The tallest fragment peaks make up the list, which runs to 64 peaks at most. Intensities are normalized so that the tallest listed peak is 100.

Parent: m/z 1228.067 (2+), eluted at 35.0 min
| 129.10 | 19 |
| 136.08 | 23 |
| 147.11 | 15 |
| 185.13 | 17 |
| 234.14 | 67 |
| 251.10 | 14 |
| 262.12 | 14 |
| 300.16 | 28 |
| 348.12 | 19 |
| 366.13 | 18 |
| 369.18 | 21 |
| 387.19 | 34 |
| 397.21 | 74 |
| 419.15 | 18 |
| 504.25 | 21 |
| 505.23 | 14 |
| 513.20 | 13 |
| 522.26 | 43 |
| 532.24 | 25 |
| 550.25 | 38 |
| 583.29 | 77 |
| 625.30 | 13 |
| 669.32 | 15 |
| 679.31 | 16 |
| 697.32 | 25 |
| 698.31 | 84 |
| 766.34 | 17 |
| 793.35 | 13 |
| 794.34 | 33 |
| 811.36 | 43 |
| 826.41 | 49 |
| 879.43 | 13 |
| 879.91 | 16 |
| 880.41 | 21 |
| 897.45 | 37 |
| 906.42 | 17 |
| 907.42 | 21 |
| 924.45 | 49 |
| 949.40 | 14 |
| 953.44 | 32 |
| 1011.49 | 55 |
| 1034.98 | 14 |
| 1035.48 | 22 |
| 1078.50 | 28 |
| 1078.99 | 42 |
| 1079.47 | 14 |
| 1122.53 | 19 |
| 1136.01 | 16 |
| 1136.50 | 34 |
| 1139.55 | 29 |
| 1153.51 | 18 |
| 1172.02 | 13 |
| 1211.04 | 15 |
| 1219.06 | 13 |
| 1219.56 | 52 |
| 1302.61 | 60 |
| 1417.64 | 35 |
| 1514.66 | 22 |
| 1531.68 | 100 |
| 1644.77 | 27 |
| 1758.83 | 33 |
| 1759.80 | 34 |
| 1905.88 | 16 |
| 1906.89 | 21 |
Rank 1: LADSYFNINDYQNAKDWYSK (confidence 99%)
Mods: none; Chemical formula: C112H155N27O36; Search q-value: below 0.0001; Protein's organism: Cellulophaga lytica; Stretches of unproven order: L1-A2
Identified fragments:
m/z 1531.68: y12
m/z 698.31: y5
m/z 583.29: y4
m/z 397.21: y3
m/z 234.14: y2
m/z 1302.61: y10
m/z 1011.49: y8
m/z 1219.56: prec-NH3^2
m/z 924.45: b8
m/z 826.41: y6
m/z 522.26: a5
m/z 811.36: b7
m/z 550.25: b5
m/z 897.45: y7
m/z 1417.64: y11
m/z 387.19: b4
m/z 1136.50: b10-NH3
m/z 794.34: b7-NH3
m/z 953.44: y15^2
m/z 1139.55: y9
m/z 300.16: b3
m/z 1078.50: y17^2
m/z 1644.77: y13
m/z 532.24: b5-H2O
m/z 697.32: b6
m/z 136.08: imm Y
m/z 1514.66: y12-NH3
m/z 369.18: b4-H2O
m/z 1906.89: y15 iso1
m/z 880.41: y14^2 iso1
m/z 907.42: b8-NH3
m/z 129.10: y1-H2O
m/z 1122.53: y9-NH3
m/z 348.12: int DSY-H2O
m/z 366.13: int DSY
m/z 1153.51: b10
m/z 766.34: y12^2
m/z 185.13: b2
m/z 1136.01: y18^2
m/z 1905.88: y15
m/z 679.31: b6-H2O
m/z 879.91: y14^2
m/z 147.11: y1
m/z 669.32: a6
m/z 251.10: int SY
m/z 1034.98: y16^2
m/z 262.12: int FN
m/z 1219.06: prec-H2O^2
m/z 879.43: y7-H2O
m/z 513.20: int DSYF
m/z 793.35: b7-H2O

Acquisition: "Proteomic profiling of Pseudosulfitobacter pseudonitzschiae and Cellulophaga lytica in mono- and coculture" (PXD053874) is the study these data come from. Species in the dataset: Cellulophaga lytica and Pseudosulfitobacter pseudonitzschiae. Sample details: material: cells from agar colonies; medium: RMAR agar (1.2% agar). For digestion, trypsin was used. The peptide ions were fragmented by HCD; the mass spectrometer was Orbitrap Exploris 480.